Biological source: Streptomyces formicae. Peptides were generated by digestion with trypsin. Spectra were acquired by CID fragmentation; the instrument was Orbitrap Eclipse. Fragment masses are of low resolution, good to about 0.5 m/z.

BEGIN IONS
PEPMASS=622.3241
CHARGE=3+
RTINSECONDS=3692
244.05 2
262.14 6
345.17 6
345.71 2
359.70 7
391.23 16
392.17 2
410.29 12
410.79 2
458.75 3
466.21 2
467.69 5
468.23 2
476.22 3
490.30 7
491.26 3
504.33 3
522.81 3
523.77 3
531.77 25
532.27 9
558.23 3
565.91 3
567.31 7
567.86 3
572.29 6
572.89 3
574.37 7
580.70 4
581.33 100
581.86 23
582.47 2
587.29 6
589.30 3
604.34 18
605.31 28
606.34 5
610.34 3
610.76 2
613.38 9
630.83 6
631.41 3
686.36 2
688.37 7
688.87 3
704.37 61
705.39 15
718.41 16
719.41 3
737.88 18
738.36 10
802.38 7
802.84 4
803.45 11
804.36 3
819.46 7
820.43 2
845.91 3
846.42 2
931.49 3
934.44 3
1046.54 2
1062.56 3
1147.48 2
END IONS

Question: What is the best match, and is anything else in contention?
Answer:
1. (+304.21)-AQDVTDQVVDVESR (very strong)

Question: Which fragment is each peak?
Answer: 262.14 -> y2, 391.23 -> y3, 490.30 -> y4, 605.31 -> y5, 704.37 -> y6, 803.45 -> y7, 931.49 -> y8, 1046.54 -> y9, 1147.48 -> y10, 574.37 -> y10^2, 504.33 -> b2, 718.41 -> b4, 819.46 -> b5, 410.29 -> b5^2, 934.44 -> b6, 1062.56 -> b7, 531.77 -> b7^2, 581.33 -> b8^2, 630.83 -> b9^2, 688.37 -> b10^2, 737.88 -> b11^2, 845.91 -> b13^2, 587.29 -> y5-H2O, 686.36 -> y6-H2O, 392.17 -> y3 isotope, 491.26 -> y4 isotope, 606.34 -> y5 isotope, 705.39 -> y6 isotope, 719.41 -> b4 isotope, 804.36 -> y7 isotope, 820.43 -> b5 isotope

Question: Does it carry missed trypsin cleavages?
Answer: No missed cleavages.